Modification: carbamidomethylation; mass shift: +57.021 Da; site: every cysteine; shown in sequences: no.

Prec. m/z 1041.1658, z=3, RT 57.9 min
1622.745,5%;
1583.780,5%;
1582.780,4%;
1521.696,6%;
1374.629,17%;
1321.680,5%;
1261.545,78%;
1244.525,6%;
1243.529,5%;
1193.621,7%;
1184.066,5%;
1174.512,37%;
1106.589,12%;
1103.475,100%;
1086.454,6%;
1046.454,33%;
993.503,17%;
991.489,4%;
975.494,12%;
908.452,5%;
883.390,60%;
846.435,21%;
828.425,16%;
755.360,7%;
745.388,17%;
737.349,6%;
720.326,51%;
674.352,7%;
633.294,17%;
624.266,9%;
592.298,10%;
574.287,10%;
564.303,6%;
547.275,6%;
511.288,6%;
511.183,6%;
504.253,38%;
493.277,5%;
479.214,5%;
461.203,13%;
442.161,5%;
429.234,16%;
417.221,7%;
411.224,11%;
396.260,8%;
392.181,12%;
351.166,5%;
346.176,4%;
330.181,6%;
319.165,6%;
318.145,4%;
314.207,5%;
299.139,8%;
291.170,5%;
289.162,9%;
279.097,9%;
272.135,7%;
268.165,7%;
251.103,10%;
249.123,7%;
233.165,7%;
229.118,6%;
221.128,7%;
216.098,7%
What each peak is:
m/z 216.098: internal SQ
m/z 221.128: internal TF-CO
m/z 229.118: internal ID
m/z 249.123: internal TF
m/z 251.103: internal YS
m/z 268.165: internal PGL
m/z 272.135: y2-NH3+
m/z 279.097: internal DY
m/z 289.162: y2+
m/z 314.207: b3+
m/z 318.145: internal YPG
m/z 392.181: internal IDY
m/z 396.260: internal PGLK
m/z 411.224: b4-H2O+
m/z 417.221: y3+
m/z 429.234: b4+
m/z 442.161: internal DYY
m/z 504.253: y4+
m/z 511.288: internal PGLKD
m/z 564.303: a5+
m/z 574.287: b5-H2O+
m/z 592.298: b5+
m/z 633.294: y5+
m/z 674.352: internal PGLKDY
m/z 720.326: y6+
m/z 737.349: b6-H2O+
m/z 755.360: b6+
m/z 883.390: y7+
m/z 1046.454: y8+
m/z 1086.454: y9-NH3+
m/z 1103.475: y9+
m/z 1174.512: y10+
m/z 1184.066: y21++
m/z 1243.529: y11-H2O+
m/z 1244.525: y11-NH3+
m/z 1261.545: y11+
m/z 1374.629: y12+
m/z 1521.696: y13+
m/z 1582.780: b14-H2O+
m/z 1583.780: b14-H2O+ M+1
m/z 1622.745: y14+
Best candidate: SIIDYYPGLKDYATFISAGYYSESQNR
Certainty: 99%
Formula: C143H205N33O46
Calculated mass: 3120.4716 Da
Error: +1.3 ppm
Intensity explained: 77%
Species: Aliivibrio salmonicida
Precursor neutral mass: 3120.476 Da

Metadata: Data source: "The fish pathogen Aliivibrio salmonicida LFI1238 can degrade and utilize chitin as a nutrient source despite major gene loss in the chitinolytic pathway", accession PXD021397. The sample is from Aliivibrio salmonicida LFI1238. Sample conditions: strain: LFI1238; medium: minimal medium with 1% beta-chitin as sole carbon source; time: mid-exponential phase. Protein digestion was performed with trypsin. The instrument in this experiment was Q Exactive; ions were fragmented by HCD.